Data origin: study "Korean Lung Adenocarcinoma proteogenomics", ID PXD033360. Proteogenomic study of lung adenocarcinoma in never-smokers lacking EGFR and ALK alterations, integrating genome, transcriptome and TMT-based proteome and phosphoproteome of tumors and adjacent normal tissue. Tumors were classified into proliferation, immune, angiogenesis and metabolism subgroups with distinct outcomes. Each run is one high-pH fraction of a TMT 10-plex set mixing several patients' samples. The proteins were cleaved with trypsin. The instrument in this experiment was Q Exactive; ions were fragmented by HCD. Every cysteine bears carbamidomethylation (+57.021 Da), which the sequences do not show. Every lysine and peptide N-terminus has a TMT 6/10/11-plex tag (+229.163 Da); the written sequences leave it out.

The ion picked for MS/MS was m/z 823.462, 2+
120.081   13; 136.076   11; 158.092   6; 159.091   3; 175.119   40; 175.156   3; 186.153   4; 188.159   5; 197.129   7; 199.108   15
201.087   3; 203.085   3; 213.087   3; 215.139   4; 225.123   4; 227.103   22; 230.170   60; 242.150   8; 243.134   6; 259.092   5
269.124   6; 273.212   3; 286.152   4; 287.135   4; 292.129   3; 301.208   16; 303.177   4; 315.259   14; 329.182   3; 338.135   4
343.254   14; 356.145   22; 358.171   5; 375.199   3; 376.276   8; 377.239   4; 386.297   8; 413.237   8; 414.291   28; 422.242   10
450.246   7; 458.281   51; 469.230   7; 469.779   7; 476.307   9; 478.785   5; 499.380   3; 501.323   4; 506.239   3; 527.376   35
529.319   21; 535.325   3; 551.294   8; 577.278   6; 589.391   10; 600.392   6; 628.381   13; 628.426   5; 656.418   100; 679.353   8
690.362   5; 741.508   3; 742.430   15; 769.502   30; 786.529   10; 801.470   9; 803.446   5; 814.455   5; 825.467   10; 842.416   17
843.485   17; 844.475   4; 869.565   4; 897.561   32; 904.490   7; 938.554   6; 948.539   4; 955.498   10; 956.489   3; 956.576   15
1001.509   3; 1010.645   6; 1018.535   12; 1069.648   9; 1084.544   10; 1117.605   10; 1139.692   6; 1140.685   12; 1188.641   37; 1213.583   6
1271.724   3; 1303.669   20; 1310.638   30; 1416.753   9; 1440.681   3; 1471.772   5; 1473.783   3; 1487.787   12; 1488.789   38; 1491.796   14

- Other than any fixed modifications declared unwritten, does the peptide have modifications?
  Negative.

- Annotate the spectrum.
  y1-NH3 158.09 | y1 175.12 | cleaved tag 230.17 | y2-H2O 286.15 | y2-NH3 287.14 | a1 315.26 | internal NTL 329.18 | b1 343.25 | y3-NH3 358.17 | y3 375.20 | b2 458.28 | a3 501.32 | y4 506.24 | b3 529.32 | y5 577.28 | a4 600.39 | b4 628.38 | y6 690.36 | b5 742.43 | y7 803.45 | precursor-H2O²⁺ 814.46 | b6-H2O 825.47 | b6 843.49 | y8 904.49 | b7-H2O 938.55 | y9-NH3 1001.51 | y9 1018.54 | b8 1069.65 | y10 1117.61 | b9 1140.69 | y11 1188.64 | b10 1271.72 | y12 1303.67

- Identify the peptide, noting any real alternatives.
  LDAVNTLLAMAER
P(correct): 99%

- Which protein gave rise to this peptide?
  Myoferlin (MYOF, Q9NZM1), residues 654 to 666.

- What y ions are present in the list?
  y1, y3, y4, y5, y6, y7, y8, y9, y10, y11 and y12.

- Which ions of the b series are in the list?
  b1, b2, b3, b4, b5, b6, b8, b9 and b10.

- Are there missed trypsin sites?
  No, none.